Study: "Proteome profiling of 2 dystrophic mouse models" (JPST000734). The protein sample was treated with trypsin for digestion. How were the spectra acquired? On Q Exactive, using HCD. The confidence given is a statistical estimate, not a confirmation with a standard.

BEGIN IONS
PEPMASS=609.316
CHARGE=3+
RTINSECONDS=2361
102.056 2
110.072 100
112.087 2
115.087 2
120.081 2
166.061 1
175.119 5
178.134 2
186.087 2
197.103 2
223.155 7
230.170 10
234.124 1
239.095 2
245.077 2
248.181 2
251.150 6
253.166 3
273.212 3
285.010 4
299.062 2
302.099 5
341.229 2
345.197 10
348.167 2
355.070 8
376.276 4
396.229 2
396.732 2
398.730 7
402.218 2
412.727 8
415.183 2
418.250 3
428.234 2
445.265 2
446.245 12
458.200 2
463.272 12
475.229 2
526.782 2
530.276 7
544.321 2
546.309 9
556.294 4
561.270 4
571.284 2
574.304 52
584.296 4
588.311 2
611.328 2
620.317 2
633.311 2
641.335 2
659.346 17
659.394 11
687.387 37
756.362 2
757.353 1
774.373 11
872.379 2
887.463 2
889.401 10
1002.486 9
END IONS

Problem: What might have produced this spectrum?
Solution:
#1 [+229.1629]-DTQLHLDDALRGQD (99%)

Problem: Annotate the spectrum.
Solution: 475.229 [y4], 588.311 [y5], 659.346 [y6], 774.373 [y7], 889.401 [y8], 1002.486 [y9], 345.197 [b1], 446.245 [b2], 574.304 [b3], 687.387 [b4], 412.727 [b5^2], 526.782 [b7^2], 584.296 [b8^2], 245.077 [y2-17], 302.099 [y3-17], 458.200 [y4-17], 571.284 [y5-17], 641.335 [y6-18], 756.362 [y7-18], 757.353 [y7-17], 872.379 [y8-17], 561.270 [y10-18^2], 428.234 [b2-18], 556.294 [b3-18], 418.250 [a2], 546.309 [a3], 659.394 [a4], 186.087 [GQ internal], 223.155 [LH-28 internal], 251.150 [LH internal], 341.229 [ALR internal], 415.183 [LDDA internal], 110.072 [imm H], 112.087 [imm R-17], 230.170 [intact tag]

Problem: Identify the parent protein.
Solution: Myosin-4 (Myh4, Q5SX39), residues 1656 to 1669.